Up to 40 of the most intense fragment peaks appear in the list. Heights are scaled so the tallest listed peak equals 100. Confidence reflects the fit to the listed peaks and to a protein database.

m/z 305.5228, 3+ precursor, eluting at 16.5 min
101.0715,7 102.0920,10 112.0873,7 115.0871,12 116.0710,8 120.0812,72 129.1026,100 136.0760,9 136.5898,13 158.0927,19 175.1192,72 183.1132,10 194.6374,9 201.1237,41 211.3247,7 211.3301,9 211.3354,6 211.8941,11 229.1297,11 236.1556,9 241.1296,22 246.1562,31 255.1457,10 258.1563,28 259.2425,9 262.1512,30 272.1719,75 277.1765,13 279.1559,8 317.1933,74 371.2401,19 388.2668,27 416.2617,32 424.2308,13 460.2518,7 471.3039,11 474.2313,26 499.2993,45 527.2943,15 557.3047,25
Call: TRLQVAAR (confidence 0.99)
Formula: C38H71N15O11; Calculated mass: 913.5457 Da; Mass error: +0.9 ppm; Bonds covered: 6 of 7; Measured neutral mass: 913.547 Da; Stretches of unproven order: T1-R2
Marked peaks: 101.0715 [immonium Q]; 112.0873 [immonium R-NH3]; 158.0927 [y(1)-NH3]; 175.1192 [y(1)]; 229.1297 [y(2)-NH3]; 241.1296 [b(2)-NH3]; 246.1562 [y(2)]; 258.1563 [b(2)]; 317.1933 [y(3)]; 371.2401 [b(3)]; 416.2617 [y(4)]; 471.3039 [a(4)]; 499.2993 [b(4)]; 527.2943 [y(5)-NH3]

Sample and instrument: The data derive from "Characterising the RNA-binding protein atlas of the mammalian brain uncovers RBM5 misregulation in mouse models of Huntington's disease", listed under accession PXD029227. Taxonomy: Mus musculus. Experimental condition: material: brain hemisphere dissociated cells; genotype: wild type (R6/2 littermate); treatment: UV cross-linked (254 nm); extract: oligo(dT) pull-down of RNA-bound peptides; method: Q Exactive HF, C18 nanoLC, DDA. Protein digestion was performed with trypsin. Fragmentation: HCD.